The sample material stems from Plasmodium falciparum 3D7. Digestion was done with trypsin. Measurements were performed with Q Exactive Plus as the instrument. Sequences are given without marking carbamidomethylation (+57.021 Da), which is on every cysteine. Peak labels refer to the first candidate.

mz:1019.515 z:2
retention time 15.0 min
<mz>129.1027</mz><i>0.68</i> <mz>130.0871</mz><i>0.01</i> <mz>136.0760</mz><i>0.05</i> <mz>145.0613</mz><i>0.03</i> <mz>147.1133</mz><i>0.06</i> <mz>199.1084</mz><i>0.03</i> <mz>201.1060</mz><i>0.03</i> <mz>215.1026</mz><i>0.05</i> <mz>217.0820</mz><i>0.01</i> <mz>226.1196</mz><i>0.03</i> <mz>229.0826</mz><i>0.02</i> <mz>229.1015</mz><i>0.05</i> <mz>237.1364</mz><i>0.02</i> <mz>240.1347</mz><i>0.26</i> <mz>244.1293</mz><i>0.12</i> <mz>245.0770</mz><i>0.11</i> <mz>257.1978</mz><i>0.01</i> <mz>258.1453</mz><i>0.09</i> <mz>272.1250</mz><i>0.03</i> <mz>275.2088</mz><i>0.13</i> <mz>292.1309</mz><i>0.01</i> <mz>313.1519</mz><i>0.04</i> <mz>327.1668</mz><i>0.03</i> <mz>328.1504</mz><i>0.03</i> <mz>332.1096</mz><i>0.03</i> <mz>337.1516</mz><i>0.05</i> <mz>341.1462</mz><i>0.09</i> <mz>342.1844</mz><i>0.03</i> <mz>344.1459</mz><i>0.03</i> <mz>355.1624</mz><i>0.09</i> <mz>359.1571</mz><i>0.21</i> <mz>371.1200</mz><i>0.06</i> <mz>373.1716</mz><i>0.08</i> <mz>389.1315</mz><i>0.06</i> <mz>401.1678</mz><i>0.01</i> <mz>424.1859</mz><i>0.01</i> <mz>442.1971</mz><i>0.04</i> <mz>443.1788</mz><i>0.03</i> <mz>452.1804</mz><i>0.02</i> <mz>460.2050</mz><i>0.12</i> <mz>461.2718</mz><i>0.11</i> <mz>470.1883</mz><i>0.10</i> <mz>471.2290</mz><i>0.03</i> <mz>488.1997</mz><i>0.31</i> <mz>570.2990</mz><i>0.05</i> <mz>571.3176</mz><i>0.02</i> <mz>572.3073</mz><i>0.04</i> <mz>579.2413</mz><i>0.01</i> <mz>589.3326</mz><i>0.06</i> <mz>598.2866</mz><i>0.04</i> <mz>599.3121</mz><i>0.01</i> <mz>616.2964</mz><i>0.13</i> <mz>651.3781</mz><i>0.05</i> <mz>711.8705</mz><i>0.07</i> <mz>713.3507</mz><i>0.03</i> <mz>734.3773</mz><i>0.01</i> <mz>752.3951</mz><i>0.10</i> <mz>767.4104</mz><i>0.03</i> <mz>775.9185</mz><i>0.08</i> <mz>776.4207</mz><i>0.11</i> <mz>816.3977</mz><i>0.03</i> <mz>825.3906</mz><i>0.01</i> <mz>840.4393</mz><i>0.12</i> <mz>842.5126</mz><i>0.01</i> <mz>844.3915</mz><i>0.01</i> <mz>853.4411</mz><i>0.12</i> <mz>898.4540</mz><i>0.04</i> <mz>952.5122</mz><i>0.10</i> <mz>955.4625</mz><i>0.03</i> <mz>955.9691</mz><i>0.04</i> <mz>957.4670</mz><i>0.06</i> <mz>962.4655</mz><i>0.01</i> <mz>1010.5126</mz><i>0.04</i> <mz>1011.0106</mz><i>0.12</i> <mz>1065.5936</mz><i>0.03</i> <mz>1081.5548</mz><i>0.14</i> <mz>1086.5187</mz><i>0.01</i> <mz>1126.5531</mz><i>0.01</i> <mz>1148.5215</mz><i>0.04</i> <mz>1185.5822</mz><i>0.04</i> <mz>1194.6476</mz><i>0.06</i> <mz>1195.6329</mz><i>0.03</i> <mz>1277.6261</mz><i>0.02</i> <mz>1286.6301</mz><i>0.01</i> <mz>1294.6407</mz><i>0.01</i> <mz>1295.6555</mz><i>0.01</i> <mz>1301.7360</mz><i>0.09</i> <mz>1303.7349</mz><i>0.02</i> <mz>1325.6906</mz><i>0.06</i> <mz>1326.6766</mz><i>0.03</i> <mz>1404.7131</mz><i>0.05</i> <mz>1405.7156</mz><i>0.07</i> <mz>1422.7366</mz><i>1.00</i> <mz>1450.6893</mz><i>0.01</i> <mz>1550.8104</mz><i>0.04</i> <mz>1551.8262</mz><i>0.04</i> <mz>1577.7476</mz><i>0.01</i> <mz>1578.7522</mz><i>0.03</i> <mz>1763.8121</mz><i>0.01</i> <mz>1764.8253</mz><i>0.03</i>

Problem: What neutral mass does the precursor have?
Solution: Evaluating 2 × (m/z − 1.00728) gives 2037.015 Da.

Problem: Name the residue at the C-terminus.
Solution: Lysine (K)

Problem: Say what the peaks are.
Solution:
- y1 +K, 147.11
- y2 +K, 275.21
- y4 +GE, 461.27
- y5 +Q, 589.33
- y6 +Y, 752.40
- y7 +T, 853.44
- y8 +V, 952.51
- y9 +E, 1081.55
- y10 +I, 1194.65
- y11 +M, 1325.69
- y12 +P, 1422.74
- y12^2, 711.87
- y13 +K, 1550.81
- y13^2, 775.92
- y14^2 +E, 840.44
- b2 +SG, 145.06
- b3 +V, 244.13
- b4 +D, 359.16
- b5 +E, 488.20
- b6 +K, 616.30
- b7 +P, 713.35
- b8 +M, 844.39
- b9 +I, 957.47
- b10 +E, 1086.52
- b11 +V, 1185.58
- b12 +T, 1286.63
- b14 +YQ, 1577.75
- b16 +GE, 1763.81
- y1-H2O, 129.10
- y1-NH3, 130.09
- y2-H2O, 257.20
- y5-H2O, 571.32
- y5-NH3, 572.31
- y6-H2O, 734.38
- y12-H2O, 1404.71
- y12-NH3, 1405.72
- y13-NH3^2, 767.41
- b3-H2O, 226.12
- b4-H2O, 341.15
- b5-H2O, 470.19
- b6-H2O, 598.29
- a5, 460.21
- a8, 816.40
- p-H2O^2, 1010.51
- p-NH3^2, 1011.01
- PM-CO internal, 201.11
- VD internal, 215.10
- DE-CO internal, 217.08
- PM internal, 229.10
- EK-H2O internal, 240.13
- DE internal, 245.08
- EK internal, 258.15
- GVD internal, 272.13
- YQ internal, 292.13
- PMI internal, 342.18
- VDE internal, 344.15
- DEK-H2O internal, 355.16
- DEK internal, 373.17
- GVDE internal, 401.17
- PMIE internal, 471.23
- PMIEV internal, 570.30
- Y immonium, 136.08
- y13^2 iso1, 776.42
- y13 iso1, 1551.83
- b16 iso1, 1764.83

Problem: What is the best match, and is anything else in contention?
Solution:
1. SGVDEKPMIEVTYQGEKK - confident

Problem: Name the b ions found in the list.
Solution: b2, b3, b4, b5, b6, b7, b8, b9, b10, b11, b12, b14 and b16.

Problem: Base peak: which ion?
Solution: The peak at m/z 1422.7366 belongs to y12, i.e. the last 12 residues (PMIEVTYQGEKK), charge 1+.

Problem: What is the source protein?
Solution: Heat shock 70 kDa protein (P11144), residues 107 to 124.